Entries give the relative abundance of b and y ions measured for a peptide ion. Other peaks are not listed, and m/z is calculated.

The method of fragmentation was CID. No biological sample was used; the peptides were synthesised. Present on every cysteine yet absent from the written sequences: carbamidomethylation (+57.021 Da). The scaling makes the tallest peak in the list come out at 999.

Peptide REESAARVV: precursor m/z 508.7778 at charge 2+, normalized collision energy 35
> 217.155 70 y_2,
> 258.169 10 y_5++,
> 286.151 90 b_2,
> 287.135 20 b_5++,
> 322.654 20 b_6++,
> 366.206 20 y_7++,
> 373.256 20 y_3,
> 400.704 999 b_7++,
> 415.194 240 b_3,
> 430.727 30 y_8++,
> 444.293 90 y_4,
> 450.238 519 b_8++,
> 502.226 70 b_4,
> 515.330 30 y_5,
> 573.263 170 b_5,
> 602.362 320 y_6,
> 644.300 170 b_6,
> 731.405 190 y_7,
> 860.447 150 y_8

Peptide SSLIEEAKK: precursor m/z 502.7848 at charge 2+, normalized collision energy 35
> 147.113 40 y_1,
> 175.071 50 b_2,
> 275.208 30 y_2,
> 288.155 220 b_3,
> 302.669 40 y_5++,
> 346.245 140 y_3,
> 359.211 40 y_6++,
> 401.239 130 b_4,
> 415.753 929 y_7++,
> 429.732 50 b_8++,
> 459.269 340 y_8++,
> 475.287 310 y_4,
> 530.282 40 b_5,
> 604.330 899 y_5,
> 659.325 160 b_6,
> 717.414 999 y_6,
> 730.362 120 b_7,
> 830.498 290 y_7,
> 858.457 40 b_8,
> 917.530 10 y_8

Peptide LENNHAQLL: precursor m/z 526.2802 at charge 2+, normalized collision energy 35
> 243.134 80 b_2,
> 245.186 200 y_2,
> 340.162 20 b_6++,
> 357.177 20 b_3,
> 373.245 20 y_3,
> 404.191 90 b_7++,
> 405.217 40 y_7++,
> 444.282 110 y_4,
> 460.733 999 b_8++,
> 469.738 290 y_8++,
> 608.279 60 b_5,
> 679.316 60 b_6,
> 807.374 460 b_7,
> 809.426 140 y_7,
> 920.458 110 b_8,
> 938.469 20 y_8

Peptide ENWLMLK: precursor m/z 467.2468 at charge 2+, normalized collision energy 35
> 147.113 100 y_1,
> 244.093 40 b_2,
> 260.197 340 y_2,
> 345.704 60 y_5++,
> 391.237 999 y_3,
> 402.725 30 y_6++,
> 430.172 80 b_3,
> 504.321 280 y_4,
> 543.256 30 b_4,
> 674.297 50 b_5,
> 690.401 230 y_5,
> 787.381 80 b_6,
> 804.444 30 y_6

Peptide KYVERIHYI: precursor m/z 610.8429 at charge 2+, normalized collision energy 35
> 260.642 30 b_4++,
> 292.166 50 b_2,
> 295.165 110 y_2,
> 338.692 30 b_5++,
> 351.208 20 y_5++,
> 395.235 80 b_6++,
> 432.224 90 y_3,
> 463.764 440 b_7++,
> 465.264 70 y_7++,
> 520.277 60 b_4,
> 545.308 999 y_4,
> 546.795 390 y_8++,
> 676.378 20 b_5,
> 701.409 60 y_5,
> 789.462 130 b_6,
> 830.452 110 y_6,
> 926.521 160 b_7,
> 929.520 210 y_7,
> 1089.584 50 b_8,
> 1092.584 160 y_8

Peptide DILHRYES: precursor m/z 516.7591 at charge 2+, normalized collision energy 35
> 229.118 200 b_2,
> 240.134 20 b_4++,
> 318.185 20 b_5++,
> 342.202 40 b_3,
> 346.162 280 y_5++,
> 398.156 20 y_3,
> 399.716 70 b_6++,
> 402.704 679 y_6++,
> 459.246 340 y_7++,
> 464.238 999 b_7++,
> 479.261 90 b_4,
> 554.257 270 y_4,
> 635.362 90 b_5,
> 691.316 569 y_5,
> 798.426 50 b_6,
> 804.400 330 y_6,
> 927.468 20 b_7

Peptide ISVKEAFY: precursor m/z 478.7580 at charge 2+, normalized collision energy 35
> 182.081 490 y_1,
> 201.123 160 b_2,
> 300.192 20 b_3,
> 314.687 10 b_6++,
> 329.150 170 y_2,
> 378.700 20 y_6++,
> 388.221 60 b_7++,
> 400.187 20 y_3,
> 422.216 30 y_7++,
> 428.287 20 b_4,
> 529.229 20 y_4,
> 557.329 20 b_5,
> 628.366 180 b_6,
> 657.324 190 y_5,
> 756.393 480 y_6,
> 775.435 999 b_7,
> 843.425 240 y_7